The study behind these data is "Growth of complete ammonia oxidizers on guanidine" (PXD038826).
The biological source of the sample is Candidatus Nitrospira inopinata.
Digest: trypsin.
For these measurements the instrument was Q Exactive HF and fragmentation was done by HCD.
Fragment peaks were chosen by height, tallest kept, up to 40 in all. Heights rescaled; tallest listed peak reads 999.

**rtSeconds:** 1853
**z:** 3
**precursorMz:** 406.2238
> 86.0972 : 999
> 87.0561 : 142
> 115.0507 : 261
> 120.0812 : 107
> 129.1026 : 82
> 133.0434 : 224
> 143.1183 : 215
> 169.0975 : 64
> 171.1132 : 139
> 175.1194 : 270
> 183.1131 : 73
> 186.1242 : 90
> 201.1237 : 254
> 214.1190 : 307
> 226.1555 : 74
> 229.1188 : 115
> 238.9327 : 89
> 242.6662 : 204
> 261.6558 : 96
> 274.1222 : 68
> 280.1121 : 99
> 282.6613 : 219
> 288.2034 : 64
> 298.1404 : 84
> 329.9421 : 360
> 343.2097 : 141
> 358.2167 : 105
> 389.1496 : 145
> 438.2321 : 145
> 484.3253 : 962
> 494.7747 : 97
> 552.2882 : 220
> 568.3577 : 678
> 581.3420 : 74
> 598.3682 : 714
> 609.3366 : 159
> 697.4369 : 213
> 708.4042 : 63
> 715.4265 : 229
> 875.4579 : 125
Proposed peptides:
1) IDLC[Carbamidomethyl]FPKPAR | secure, 99%
Modifications: carbamidomethylation on C4
Elemental formula: C55H89N15O14S
Monoisotopic mass: 1215.6434 Da
Matched intensity: 44%
Backbone bonds with an ion: 7 of 9
Protein: Uncharacterized protein (NITINOP_1582, A0A0S4KTC6)
Location: 363-372
Organism: Candidatus Nitrospira
Peak identities:
86.0972	immonium L/I
120.0812	immonium F
133.0434	immonium C(cam)
175.1194	y1
201.1237	a2
229.1188	b2
343.2097	y3
358.2167	y6++
389.1496	int DLC[Carbamidomethyl]
438.2321	y7++
494.7747	y8++
552.2882	y9++
568.3577	y5
715.4265	y6
875.4579	y7